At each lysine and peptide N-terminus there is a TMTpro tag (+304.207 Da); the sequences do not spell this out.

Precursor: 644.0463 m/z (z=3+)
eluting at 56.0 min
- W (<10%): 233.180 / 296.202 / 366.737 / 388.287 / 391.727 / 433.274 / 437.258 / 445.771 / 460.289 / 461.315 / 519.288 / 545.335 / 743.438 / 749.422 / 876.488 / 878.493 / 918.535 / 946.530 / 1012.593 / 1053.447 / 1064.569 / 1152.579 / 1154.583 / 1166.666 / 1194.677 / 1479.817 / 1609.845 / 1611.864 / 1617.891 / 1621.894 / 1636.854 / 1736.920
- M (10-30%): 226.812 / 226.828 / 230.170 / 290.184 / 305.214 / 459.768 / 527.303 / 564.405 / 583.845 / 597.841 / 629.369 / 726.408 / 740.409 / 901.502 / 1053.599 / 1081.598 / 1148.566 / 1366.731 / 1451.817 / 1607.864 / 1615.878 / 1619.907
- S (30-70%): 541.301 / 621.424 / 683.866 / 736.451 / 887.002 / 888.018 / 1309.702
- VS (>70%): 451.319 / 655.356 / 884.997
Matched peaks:
- b9²⁺, 655.356
- y1, 451.319
- y3, 621.424
- y4, 736.451
- b7²⁺, 541.301
- b10²⁺, 683.866
- b9, 1309.702
- y11-H2O, 1451.817
- b7, 1081.598
- b6²⁺, 459.768
- b8²⁺, 597.841
- b10, 1366.731
- b11²⁺, 740.409
- whole tag, 305.214
- a7, 1053.599
- b6-NH3, 901.502
- y11-H2O²⁺, 726.408
- y2, 564.405
- b11, 1479.817
- b8, 1194.677
- b2-NH3, 545.335
- b6, 918.535
- b7-NH3, 1064.569
- b1, 461.315
- b4-NH3, 743.438
- y6, 1012.593
First choice: RTPTGTYIDGIK 0.99
Molecular formula: C74[13C]14H146N18[15N]4O25 | Calculated mass: 1929.1181 Da | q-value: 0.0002 | Order not fixed by the main ion series: T2-T6

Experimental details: Origin (species): Bdellovibrio bacteriovorus HD100. The study measures the proteome of the predatory bacterium Bdellovibrio bacteriovorus HD100 across its whole predatory life cycle on Escherichia coli K-12 MG1655 prey, sampling from 15 min to 7 h after mixing, plus attack-phase predator and prey-only controls. Each biological replicate (five in total) was TMTpro 18-plex labelled with a pooled reference, then fractionated at high pH before LC-MS/MS. Sample details: strain: HD100 and K-12 MG1655; material: cell pellet; genotype: wild type; medium: Ca/HEPES buffer. Protein cleavage by trypsin. For these measurements the instrument was Orbitrap Fusion Lumos.